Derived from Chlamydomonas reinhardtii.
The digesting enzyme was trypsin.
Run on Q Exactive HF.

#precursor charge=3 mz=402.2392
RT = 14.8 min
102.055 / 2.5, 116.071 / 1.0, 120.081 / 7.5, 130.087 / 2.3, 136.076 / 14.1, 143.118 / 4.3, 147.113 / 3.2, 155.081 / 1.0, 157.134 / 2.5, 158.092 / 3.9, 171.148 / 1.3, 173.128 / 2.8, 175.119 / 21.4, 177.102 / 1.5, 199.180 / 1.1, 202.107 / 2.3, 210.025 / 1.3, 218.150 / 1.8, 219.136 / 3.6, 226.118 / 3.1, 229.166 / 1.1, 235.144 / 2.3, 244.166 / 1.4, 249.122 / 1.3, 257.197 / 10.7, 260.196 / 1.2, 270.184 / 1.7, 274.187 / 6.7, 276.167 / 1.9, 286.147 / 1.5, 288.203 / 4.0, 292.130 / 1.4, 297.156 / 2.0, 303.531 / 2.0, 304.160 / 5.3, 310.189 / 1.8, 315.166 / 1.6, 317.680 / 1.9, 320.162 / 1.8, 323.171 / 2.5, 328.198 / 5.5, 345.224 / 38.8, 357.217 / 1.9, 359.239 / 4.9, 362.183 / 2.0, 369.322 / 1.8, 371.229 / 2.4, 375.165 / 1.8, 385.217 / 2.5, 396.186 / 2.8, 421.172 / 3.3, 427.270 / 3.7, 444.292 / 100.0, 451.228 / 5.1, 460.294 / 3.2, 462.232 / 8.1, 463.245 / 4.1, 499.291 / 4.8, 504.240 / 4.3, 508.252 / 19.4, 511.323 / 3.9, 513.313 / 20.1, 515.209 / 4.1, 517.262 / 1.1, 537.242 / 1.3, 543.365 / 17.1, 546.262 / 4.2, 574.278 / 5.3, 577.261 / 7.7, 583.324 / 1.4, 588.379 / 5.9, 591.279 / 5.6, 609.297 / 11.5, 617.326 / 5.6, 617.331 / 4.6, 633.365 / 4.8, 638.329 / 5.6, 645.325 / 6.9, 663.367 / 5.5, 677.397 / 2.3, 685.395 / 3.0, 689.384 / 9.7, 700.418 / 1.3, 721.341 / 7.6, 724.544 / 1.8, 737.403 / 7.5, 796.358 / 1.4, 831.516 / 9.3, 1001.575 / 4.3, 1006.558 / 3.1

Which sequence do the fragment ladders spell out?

Precursor at m/z 402.2392 and 3+, hence neutral mass 1203.696 Da.

y ladder as read from the C-terminus, with water plus a proton (19.018) as the base:
y1 175.119: +156.101 = R
y2 274.187: +99.068 = V
y3 345.224: +71.037 = A
y4 444.292: +99.068 = V
y5 543.365: +99.073 = V
Last y ion to MH+: 661.34 = residues not identified by this step

b series, N-terminal residue first, counted from a proton (1.007):
b? 371.229: +370.222 = residues not identified by this step
b? 499.291: +128.062 = Q

Across the two ladders, b 499.291 to the complement of y 543.365: 163.05 = Y

These steps get as far as {370.222}QYVVAVR, leaving the gaps open.

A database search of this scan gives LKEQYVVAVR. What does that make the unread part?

LKE accounts for the 370.222 gap (calc. 370.222).
Whole peptide: calculated 1203.698 Da, measured 1203.696.

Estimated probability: 0.99
Peak assignments:
102.055 imm E
136.076 imm Y
158.092 y1-NH3
175.119 y1
270.184 int(VVA)
274.187 y2
292.130 int(QY)
328.198 y3-NH3
345.224 y3
371.229 b3
421.172 int(EQY)
427.270 y4-NH3
444.292 y4
499.291 b4
543.365 y5
645.325 b5-NH3